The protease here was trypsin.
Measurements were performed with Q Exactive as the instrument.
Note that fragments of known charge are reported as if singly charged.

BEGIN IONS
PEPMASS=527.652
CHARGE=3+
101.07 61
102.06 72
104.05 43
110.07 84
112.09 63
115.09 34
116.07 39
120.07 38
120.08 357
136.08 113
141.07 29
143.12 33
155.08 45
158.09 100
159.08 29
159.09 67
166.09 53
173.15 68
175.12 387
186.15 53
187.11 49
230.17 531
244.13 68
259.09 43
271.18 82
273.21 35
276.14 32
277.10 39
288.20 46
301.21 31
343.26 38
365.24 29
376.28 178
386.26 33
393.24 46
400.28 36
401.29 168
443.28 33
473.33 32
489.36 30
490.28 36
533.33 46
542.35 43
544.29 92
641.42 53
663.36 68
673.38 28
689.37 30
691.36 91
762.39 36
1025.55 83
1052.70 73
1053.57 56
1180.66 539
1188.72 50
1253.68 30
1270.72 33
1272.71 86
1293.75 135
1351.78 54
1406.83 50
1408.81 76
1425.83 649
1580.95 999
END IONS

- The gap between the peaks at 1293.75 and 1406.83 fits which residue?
  A difference of 113.08 is observed; it matches leucine or isoleucine (L/I), residue mass 113.08.

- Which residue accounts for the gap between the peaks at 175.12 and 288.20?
  The difference is 113.08, which corresponds to leucine or isoleucine (L/I), residue mass 113.08.

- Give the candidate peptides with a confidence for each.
  #1 (tmt)-YVSK(tmt)EDLLR, probability 95%

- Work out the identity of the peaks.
  y1 175.12 | y2 288.20 | y3 401.29 | y8 1188.72 | b1 393.24 | b5++ 533.33 | b6 1180.66 | b7 1293.75 | b8 1406.83 | y1-NH3 158.09 | y2-NH3 271.18 | a1 365.24 | precursor 1580.95 | int(SK(tmt)ED) 689.37 | Imm-E 102.06 | Imm-R-NH3 112.09 | Imm-Y 136.08 | intact tag 230.17